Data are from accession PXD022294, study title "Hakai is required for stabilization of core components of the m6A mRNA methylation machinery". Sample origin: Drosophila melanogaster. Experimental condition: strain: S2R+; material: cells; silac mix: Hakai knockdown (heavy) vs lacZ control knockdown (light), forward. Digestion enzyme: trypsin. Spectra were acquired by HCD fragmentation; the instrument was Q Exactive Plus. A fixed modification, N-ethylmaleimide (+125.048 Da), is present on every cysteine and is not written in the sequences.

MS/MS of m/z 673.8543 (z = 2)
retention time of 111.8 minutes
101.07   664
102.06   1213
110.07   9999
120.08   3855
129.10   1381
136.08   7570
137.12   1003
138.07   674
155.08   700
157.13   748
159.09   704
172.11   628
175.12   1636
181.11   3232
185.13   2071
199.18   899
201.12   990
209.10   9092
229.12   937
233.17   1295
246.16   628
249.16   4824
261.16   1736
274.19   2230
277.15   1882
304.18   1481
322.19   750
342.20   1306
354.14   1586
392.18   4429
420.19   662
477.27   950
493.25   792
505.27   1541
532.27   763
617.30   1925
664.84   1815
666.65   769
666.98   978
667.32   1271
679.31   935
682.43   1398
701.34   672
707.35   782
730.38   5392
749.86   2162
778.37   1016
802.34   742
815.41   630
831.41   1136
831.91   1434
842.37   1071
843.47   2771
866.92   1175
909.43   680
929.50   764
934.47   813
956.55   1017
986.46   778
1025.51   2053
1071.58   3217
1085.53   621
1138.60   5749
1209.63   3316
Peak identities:
185.13 y1 +R[+10.0083]
682.43 y5
1025.51 y7 +CD
1138.60 y8 +L
1209.63 y9 +A
209.10 b2 +HA
322.19 b3 +L
304.18 b3-H2O
181.11 a2
664.84 parent-H2O 2+
110.07 imm(H)
159.09 imm(W)
Ranked matches:
- HALCDIWVVR[+10.0083] (99%)
Error: +7.4 ppm; Share of listed intensity explained: 34%; Bond coverage: 5 of 9; Source protein: 60S ribosomal export protein NMD3 (Nmd3, Q9UB80); Residues: 351-360; Observed mass: 1345.694 Da; Residues the ladder does not order: C4-D5, I6-V9